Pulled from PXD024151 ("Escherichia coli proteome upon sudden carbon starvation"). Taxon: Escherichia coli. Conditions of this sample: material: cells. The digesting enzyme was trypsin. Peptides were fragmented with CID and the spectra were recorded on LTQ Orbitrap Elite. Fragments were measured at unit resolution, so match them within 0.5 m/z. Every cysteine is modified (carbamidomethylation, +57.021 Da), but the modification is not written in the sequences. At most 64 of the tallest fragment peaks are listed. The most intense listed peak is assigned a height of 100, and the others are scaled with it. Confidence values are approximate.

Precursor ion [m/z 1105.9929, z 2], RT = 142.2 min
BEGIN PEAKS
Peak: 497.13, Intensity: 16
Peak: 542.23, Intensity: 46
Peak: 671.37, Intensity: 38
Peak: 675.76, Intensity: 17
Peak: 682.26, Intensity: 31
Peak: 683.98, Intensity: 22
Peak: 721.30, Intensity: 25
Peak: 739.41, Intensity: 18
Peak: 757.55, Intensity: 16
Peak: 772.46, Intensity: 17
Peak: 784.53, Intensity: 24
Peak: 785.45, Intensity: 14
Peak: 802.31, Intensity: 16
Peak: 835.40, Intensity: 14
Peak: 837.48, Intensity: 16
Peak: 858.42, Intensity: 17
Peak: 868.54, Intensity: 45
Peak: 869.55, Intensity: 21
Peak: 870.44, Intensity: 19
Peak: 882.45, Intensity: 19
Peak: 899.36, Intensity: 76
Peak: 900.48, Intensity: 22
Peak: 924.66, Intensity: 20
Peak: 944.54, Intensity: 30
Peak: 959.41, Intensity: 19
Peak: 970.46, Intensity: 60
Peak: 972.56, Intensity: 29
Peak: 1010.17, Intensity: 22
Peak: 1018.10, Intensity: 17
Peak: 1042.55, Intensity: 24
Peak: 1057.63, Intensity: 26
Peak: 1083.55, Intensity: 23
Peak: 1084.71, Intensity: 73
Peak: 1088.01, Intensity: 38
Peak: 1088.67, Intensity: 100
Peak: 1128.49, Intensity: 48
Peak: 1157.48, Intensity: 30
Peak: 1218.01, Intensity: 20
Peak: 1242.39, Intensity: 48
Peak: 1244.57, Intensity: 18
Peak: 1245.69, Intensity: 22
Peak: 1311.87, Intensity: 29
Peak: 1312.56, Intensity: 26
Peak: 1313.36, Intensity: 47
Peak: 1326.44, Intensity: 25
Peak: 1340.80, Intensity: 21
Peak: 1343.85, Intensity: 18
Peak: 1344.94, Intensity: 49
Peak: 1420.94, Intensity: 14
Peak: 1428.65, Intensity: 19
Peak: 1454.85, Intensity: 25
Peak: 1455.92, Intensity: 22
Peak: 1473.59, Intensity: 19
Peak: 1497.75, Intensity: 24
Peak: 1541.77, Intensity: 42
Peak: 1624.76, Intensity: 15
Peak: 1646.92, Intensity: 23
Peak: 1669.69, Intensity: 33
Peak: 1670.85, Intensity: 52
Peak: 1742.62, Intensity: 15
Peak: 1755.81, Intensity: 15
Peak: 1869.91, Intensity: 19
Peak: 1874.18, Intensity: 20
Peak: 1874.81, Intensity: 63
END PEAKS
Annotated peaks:
542.23: y4
671.37: y5
784.53: y6
899.36: y7
970.46: y8
1083.55: y9
497.13: b4
682.26: b6
739.41: b7
868.54: b8
1128.49: b10
1312.56: b12
1669.69: b15
882.45: y7-NH3
721.30: b7-H2O
785.45: y6 isotope
869.55: b8 isotope
900.48: y7 isotope
Peptide: [Gln->pyro-Glu]-QQQENAGEMELADLEGFYR
Estimated confidence: confident, 99%
Modifications: cyclisation to pyroglutamate on the N-terminus; Chemical formula: C94H139N25O35S; Theoretical neutral mass: 2209.9586 Da; Precursor mass error: +5.7 ppm; Cleavages seen: 10 of 18; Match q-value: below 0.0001; Protein match: Arginine--tRNA ligase (argS, Q8XCH2); Precursor neutral mass: 2209.971 Da